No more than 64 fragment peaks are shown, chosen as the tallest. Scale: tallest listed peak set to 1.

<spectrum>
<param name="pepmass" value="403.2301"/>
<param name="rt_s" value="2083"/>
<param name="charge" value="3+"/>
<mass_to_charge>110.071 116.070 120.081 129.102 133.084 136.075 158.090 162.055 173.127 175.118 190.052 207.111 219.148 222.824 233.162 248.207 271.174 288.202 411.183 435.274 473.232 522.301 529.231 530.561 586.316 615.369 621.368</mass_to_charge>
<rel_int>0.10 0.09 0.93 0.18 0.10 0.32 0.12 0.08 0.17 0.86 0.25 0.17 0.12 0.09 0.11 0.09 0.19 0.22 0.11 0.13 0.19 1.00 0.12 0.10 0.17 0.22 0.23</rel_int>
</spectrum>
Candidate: KTDQLVSFLR picked at isotope +1, probability 0.90
Modified residues: none
Elemental formula: C54H91N15O16
Share of listed intensity explained: 62%
Order not shown by the fragments: K1-Q4
Identified fragments: 175.12: y1, 288.20: y2, 435.27: y3, 522.30: y4, 621.37: y5, 473.23: b4, 586.32: b5, 158.09: y1-NH3, 271.17: y2-NH3, 120.08: F immonium

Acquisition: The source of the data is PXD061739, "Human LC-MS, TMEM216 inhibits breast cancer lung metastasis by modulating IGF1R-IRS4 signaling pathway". The sample is from Homo sapiens. Digestion of the proteins employed trypsin. These are HCD spectra acquired on Q Exactive.